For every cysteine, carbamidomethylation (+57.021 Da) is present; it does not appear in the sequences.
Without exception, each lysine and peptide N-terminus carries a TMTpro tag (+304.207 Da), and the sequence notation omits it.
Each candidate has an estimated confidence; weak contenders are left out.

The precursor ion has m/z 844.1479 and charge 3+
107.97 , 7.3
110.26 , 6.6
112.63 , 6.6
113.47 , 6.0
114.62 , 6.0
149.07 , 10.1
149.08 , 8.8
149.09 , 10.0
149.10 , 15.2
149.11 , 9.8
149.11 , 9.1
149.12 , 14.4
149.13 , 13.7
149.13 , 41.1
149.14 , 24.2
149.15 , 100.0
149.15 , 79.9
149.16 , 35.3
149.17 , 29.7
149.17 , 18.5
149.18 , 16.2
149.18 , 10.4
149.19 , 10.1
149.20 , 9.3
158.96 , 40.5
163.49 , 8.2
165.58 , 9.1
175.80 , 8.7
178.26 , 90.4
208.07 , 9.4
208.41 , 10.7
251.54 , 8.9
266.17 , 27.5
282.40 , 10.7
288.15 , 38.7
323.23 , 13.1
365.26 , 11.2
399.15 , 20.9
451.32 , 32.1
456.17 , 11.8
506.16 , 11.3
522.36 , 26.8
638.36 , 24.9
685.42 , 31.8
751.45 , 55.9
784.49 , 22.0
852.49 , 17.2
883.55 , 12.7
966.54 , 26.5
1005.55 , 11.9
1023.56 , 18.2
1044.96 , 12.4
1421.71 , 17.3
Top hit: FWITNGPDADILVVYAK
Estimated probability: 99%
Formula: C108[13C]14H186N22[15N]4O31; Calculated mass: 2529.4128 Da; Error: +3.6 ppm; Bonds covered: 11 of 16; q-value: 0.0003; Species: Mus musculus; Observed mass: 2529.422 Da; Residues whose order the peaks leave open: F1-W2, P7-D10
Fragment annotation: {"int. PDAD": 399.15, "y1": 451.32, "y2": 522.36, "b2": 638.36, "y3": 685.42, "b3": 751.45, "y4": 784.49, "b4": 852.49, "y5": 883.55, "b5": 966.54, "b6-H2O": 1005.55, "b6": 1023.56, "b10": 1421.71}

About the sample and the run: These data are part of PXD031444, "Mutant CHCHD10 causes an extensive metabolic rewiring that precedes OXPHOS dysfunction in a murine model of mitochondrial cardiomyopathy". The biological material was derived from Mus musculus. Cleaved with trypsin. Instrument = Orbitrap Fusion Lumos; fragmentation = HCD.